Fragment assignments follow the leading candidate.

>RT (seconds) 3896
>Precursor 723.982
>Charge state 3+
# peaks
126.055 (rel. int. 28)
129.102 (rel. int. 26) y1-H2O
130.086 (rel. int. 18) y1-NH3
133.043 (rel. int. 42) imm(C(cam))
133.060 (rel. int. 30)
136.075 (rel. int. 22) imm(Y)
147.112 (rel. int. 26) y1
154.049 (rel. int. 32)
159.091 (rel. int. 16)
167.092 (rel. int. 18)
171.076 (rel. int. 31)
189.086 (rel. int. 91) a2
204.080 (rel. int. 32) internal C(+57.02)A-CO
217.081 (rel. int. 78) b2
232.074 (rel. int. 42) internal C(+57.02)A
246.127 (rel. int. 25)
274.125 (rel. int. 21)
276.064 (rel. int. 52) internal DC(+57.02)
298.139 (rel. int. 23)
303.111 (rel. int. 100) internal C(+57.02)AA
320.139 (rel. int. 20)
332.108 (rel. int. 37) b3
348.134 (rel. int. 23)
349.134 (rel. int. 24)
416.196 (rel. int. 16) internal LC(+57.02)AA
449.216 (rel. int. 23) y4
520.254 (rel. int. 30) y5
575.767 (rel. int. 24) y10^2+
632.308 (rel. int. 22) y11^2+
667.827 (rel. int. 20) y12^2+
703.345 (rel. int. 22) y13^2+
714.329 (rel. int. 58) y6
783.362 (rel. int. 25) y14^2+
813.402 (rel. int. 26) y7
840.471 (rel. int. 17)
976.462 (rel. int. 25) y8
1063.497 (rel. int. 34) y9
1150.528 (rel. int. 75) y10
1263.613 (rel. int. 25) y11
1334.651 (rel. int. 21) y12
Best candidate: SEDC(+57.02)LC(+57.02)AALSSYVH(+57.02)AC(+57.02)AAK
Match probability: 90%
Formula: C88H140N26O32S3 | Calculated mass: 2168.9289 Da | Order taken from the database: S1-E2, C4-L5, C16-A18

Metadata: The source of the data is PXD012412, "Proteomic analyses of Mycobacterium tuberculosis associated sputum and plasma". The study's record names Mycobacterium tuberculosis and Homo sapiens. Proteins were cut into peptides with trypsin. Fragmentation by HCD; spectra measured on Q Exactive.